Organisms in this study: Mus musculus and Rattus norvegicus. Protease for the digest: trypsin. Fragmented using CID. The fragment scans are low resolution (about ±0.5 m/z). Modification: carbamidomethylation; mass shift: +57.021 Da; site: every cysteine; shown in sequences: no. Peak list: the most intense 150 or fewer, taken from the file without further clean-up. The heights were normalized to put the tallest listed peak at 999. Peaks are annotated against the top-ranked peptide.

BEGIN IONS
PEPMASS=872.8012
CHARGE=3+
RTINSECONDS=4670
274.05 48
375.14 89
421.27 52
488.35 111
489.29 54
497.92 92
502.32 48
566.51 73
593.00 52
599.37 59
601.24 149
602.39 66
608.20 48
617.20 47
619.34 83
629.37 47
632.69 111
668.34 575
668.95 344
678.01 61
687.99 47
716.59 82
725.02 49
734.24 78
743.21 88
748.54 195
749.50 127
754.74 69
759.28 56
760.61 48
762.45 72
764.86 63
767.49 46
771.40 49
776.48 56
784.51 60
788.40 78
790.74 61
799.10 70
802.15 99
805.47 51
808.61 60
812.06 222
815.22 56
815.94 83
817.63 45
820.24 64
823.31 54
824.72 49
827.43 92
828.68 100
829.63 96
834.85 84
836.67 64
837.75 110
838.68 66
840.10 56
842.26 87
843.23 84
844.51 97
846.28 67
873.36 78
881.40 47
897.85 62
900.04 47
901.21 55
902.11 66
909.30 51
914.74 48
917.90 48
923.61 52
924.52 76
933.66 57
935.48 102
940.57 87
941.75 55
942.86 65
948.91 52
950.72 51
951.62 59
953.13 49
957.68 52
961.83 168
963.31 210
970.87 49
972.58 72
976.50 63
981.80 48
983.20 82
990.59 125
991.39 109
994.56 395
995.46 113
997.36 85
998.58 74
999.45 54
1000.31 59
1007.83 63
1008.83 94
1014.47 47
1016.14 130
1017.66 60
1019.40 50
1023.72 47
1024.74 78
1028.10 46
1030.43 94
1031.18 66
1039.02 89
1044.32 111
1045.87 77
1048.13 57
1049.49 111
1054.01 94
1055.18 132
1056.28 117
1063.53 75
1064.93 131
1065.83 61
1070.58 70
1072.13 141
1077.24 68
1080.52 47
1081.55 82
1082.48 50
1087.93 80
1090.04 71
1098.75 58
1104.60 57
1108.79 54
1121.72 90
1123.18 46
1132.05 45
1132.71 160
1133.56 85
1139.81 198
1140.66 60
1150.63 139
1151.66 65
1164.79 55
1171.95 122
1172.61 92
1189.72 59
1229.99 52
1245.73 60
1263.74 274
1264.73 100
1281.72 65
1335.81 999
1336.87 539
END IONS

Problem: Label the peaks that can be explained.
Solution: y(4)+ 488.35; y(6)+ 748.54; y(8)+ 1024.74; y(9)+ 1139.81; y(11)+ 1335.81; y(11)++ 668.34; y(12)++ 725.02; y(14)++ 812.06; b(3)+ 421.27; b(5)+ 619.34; b(7)+ 881.40; b(8)+ 994.56; b(9)+ 1081.55; b(11)+ 1281.72; b(16)++ 935.48; b(17)++ 1008.83; y(17)-H2O++ 990.59; b(4)-H2O+ 502.32; b(8)-H2O+ 976.50; b(9)-H2O+ 1063.53; b(10)-H2O+ 1150.63; b(11)-H2O+ 1263.74; b(19)++ or y(9)-H2O+ 1121.72; b(8)+ 13C 995.46; b(9)+ 13C 1082.48; b(10)-H2O+ 13C 1151.66; b(11)-H2O+ 13C 1264.73; y(11)+ 13C 1336.87

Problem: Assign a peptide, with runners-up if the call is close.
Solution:
1. SWFVVDFISSIPVDYIFLIVEK: 98%

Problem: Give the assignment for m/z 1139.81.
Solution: Peak at m/z 1139.81, assigned y(9)+: the last 9 residues (DYIFLIVEK), charge 1+.

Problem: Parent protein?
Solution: Potassium/sodium hyperpolarization-activated cyclic nucleotide-gated channel 1 (Hcn1, O88704, Mus musculus), residues 209 to 230; it is shared, with other genes numbering 1.

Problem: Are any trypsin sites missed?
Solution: Zero.

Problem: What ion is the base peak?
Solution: Identity of m/z 1335.81: y(11)+ - the last 11 residues (PVDYIFLIVEK), charge 1+.